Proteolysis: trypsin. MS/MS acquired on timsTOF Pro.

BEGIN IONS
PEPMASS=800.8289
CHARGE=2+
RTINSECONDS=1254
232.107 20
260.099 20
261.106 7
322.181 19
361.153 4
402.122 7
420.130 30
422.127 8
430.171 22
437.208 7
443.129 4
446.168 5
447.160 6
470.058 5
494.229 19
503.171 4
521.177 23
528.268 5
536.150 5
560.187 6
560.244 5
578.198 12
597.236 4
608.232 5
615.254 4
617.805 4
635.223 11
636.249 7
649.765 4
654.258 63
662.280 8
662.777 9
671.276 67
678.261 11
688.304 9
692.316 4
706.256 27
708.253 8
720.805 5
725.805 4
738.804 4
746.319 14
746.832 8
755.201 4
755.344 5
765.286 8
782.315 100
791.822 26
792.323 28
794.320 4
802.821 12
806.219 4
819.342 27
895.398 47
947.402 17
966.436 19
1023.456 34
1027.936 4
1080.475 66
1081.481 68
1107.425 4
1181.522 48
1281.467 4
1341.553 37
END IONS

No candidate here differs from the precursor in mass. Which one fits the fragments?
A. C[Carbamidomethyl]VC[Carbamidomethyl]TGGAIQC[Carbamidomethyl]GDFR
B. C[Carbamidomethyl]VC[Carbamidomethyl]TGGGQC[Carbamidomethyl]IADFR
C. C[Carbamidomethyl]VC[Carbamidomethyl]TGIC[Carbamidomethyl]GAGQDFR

A fits best. The b and y ion matches total 20 for A, 12 for B and 10 for C.

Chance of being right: 99%
Peak labels: {"322.181": "y(2)+ +FR", "437.208": "y(3)+ +D", "494.229": "y(4)+ +G", "654.258": "y(5)+ +C[Carbamidomethyl]", "782.315": "y(6)+ +Q", "895.398": "y(7)+ +I", "966.436": "y(8)+ +A", "1023.456": "y(9)+ +G", "1080.475": "y(10)+ +G", "1181.522": "y(11)+ +T", "1341.553": "y(12)+ +C[Carbamidomethyl]", "671.276": "y(12)++", "720.805": "y(13)++ +V", "260.099": "b(2)+ +C[Carbamidomethyl]V", "420.130": "b(3)+ +C[Carbamidomethyl]", "521.177": "b(4)+ +T", "578.198": "b(5)+ +G", "635.223": "b(6)+ +G", "706.256": "b(7)+ +A", "819.342": "b(8)+ +I", "947.402": "b(9)+ +Q", "1107.425": "b(10)+ +C[Carbamidomethyl]", "636.249": "y(5)-H2O+", "765.286": "y(6)-NH3+", "662.280": "y(12)-H2O++", "402.122": "b(3)-H2O+", "503.171": "b(4)-H2O+", "560.187": "b(5)-H2O+", "232.107": "a(2)+", "678.261": "a(7)+", "791.822": "precursor-H2O++", "792.323": "precursor-NH3++", "662.777": "y(12)-H2O++ iso1", "1081.481": "y(10)+ iso1"}